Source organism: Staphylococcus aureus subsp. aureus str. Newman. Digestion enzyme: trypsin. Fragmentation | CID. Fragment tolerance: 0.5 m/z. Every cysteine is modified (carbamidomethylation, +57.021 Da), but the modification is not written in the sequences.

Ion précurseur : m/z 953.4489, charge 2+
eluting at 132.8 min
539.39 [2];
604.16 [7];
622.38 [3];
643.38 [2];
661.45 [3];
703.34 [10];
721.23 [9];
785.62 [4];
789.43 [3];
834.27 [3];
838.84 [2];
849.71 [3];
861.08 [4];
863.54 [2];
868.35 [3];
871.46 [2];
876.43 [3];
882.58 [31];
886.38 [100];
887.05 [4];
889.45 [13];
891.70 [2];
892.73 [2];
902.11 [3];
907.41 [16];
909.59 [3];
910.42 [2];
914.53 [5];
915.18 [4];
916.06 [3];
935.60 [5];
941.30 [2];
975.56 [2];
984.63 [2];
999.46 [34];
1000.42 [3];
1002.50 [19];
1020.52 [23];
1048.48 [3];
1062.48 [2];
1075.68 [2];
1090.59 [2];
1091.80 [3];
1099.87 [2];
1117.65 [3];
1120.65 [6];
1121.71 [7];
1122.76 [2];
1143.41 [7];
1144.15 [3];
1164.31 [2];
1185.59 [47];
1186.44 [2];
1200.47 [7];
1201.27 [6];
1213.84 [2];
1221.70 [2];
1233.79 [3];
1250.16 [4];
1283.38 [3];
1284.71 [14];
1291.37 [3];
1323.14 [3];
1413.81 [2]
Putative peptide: TYDLEVWLPSYNDYK 50%; or TYDIEVWLPSYNDYK 50%
Leucine and isoleucine cannot be told apart here.
Precursor neutral mass: 1904.883 Da
Interpreted peaks, assuming the first: y4 539.39; b5-H2O 604.16; b5 622.38; b6-H2O 703.34; b6 721.23; y6 789.43; y7-H2O 868.35; y7 886.38; b7-H2O 889.45; b7 907.41; y8 999.46; y8 iso1 1000.42; b8-H2O 1002.50; b8 1020.52; b9 1117.65; y9 1185.59; y9 iso1 1186.44; y10 1284.71